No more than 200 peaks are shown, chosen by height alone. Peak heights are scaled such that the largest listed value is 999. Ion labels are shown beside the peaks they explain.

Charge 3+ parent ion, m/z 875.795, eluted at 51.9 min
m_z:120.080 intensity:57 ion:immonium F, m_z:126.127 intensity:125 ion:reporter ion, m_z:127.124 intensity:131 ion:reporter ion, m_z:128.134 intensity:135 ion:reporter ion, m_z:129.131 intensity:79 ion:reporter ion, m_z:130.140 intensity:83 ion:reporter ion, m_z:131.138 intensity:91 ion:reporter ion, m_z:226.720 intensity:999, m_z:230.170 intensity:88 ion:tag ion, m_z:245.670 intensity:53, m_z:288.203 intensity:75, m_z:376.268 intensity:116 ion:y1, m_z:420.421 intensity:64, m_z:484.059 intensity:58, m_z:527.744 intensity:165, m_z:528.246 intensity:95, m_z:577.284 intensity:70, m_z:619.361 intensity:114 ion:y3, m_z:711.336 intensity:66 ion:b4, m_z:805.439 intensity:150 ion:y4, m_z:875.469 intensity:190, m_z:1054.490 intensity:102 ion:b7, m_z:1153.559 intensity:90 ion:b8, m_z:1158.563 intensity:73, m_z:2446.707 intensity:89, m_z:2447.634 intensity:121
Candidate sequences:
#1 [TMT6plex]-SC[Carbamidomethyl]SFTNQVIAQLELWNEK[TMT6plex] (confidence 90%)
Elemental formula: C111[13C]8H187N27[15N]2O35S; Theoretical neutral mass: 2624.3674 Da; Bonds covered: 6 of 17; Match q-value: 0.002; Peptide ends: one end was not made by the enzyme

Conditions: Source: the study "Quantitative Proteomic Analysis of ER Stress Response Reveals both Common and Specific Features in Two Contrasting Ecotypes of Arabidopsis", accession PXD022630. Organism(s): Arabidopsis thaliana. Whole 9-day-old seedlings treated 12 h with 5 µg/mL tunicamycin or untreated; urea lysis, TCA precipitation, trypsin digestion, TMT labelling, high-pH reverse-phase fractionation, nanoLC-MS/MS on Q Exactive Plus. The sample: material: whole seedlings. The digestion used trypsin. Ion dissociation was performed by HCD.